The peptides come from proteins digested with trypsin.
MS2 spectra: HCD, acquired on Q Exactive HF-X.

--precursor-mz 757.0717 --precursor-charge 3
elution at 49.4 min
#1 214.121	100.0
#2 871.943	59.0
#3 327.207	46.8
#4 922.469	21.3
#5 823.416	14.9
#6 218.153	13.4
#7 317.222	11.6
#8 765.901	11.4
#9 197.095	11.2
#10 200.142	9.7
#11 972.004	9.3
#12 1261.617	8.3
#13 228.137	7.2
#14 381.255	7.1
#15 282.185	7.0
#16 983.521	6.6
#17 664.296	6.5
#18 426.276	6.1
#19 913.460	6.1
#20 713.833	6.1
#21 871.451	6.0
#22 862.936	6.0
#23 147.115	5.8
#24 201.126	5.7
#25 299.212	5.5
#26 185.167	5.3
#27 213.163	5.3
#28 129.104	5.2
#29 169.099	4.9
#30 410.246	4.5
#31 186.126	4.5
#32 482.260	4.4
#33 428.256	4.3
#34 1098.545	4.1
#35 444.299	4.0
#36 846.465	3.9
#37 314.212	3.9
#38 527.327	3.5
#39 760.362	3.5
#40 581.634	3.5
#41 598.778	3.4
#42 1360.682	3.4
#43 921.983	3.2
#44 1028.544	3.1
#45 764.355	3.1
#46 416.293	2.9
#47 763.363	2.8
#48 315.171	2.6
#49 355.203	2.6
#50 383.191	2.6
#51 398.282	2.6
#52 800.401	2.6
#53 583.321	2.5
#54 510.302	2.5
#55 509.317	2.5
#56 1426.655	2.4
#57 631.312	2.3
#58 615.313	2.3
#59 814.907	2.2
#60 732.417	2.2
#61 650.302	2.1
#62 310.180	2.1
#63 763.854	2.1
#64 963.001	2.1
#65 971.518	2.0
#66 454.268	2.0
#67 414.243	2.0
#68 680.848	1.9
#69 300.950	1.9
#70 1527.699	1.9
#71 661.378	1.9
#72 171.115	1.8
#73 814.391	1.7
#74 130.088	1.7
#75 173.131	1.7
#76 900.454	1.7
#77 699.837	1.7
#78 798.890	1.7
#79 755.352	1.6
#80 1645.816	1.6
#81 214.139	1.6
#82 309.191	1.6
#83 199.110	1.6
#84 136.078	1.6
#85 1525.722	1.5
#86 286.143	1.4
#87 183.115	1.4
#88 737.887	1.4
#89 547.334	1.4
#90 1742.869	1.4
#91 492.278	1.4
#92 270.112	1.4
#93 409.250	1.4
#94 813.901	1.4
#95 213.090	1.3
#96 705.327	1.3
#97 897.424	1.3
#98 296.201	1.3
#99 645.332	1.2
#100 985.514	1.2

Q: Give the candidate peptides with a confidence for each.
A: VNIVTPN(+0.98)GLVYDHNANMVVAK
Assignment confidence: very strong, 98%

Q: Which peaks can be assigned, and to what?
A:
214.121 b2
871.943 y16++
327.207 b3
922.469 y17++
823.416 y15++
218.153 y2
317.222 y3
765.901 y14++
197.095 b2-NH3
200.142 y2-H2O
972.004 y18++
1261.617 y11
228.137 int NI
983.521 y9
426.276 b4
913.460 y17-H2O++
862.936 y16-H2O++
147.115 y1
201.126 y2-NH3
299.212 a3
185.167 int IV-CO
213.163 int IV
129.104 y1-H2O
186.126 a2
428.256 int NIVT
1098.545 y10
846.465 y8
314.212 int IVT
527.327 b5
1360.682 y12
1028.544 y19++
416.293 y4
398.282 y4-H2O
510.302 b5-NH3
509.317 b5-H2O
631.312 y11++
814.907 y15-NH3++
732.417 y7
310.180 b3-NH3
963.001 y18-H2O++
680.848 y12++
661.378 y6
171.115 int GL
130.088 y1-NH3
1645.816 y15
199.110 int TP
136.078 Imm-Y
286.143 int N(+0.98)GL
547.334 y5
1742.869 y16
270.112 int PN(+0.98)G
409.250 b4-NH3
213.090 int PN(+0.98)
296.201 int IVT-H2O
645.332 int PN(+0.98)GLVY

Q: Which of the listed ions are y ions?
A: y1, y2, y3, y4, y5, y6, y7, y8, y9, y10, y11, y12, y14, y15, y16, y17, y18 and y19.